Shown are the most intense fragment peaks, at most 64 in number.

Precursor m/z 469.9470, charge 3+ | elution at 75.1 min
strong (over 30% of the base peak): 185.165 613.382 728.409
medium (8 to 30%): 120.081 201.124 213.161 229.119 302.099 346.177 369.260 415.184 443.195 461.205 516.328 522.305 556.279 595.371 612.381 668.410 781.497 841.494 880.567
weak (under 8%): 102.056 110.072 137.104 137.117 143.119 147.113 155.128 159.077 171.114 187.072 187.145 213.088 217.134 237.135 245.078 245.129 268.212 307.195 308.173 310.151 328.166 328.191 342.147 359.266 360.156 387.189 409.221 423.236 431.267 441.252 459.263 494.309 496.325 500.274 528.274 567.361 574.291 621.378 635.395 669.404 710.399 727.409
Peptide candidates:
  LGEDIVITAHVLK (probable, 90%)
Modifications: none
Theoretical neutral mass: 1406.8133 Da
Mass error: +4.2 ppm
Explained intensity: 14%
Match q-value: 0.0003
Protein's organism: Homo sapiens
Assigned peaks: 102.06 (immonium E), 110.07 (immonium H), 143.12 (a2), 147.11 (y1), 171.11 (b2), 359.27 (y3), 387.19 (a4), 415.18 (b4), 496.33 (y4), 500.27 (a5), 528.27 (b5), 567.36 (y5), 668.41 (y6), 781.50 (y7), 880.57 (y8)

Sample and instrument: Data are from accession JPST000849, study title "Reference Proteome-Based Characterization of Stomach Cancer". The sample is from Homo sapiens. Recorded for this sample: strain: SNU-16; material: cells; health: stomach cancer; fraction: fraction 6. The protease here was trypsin. How were the spectra acquired? On Q Exactive, using HCD.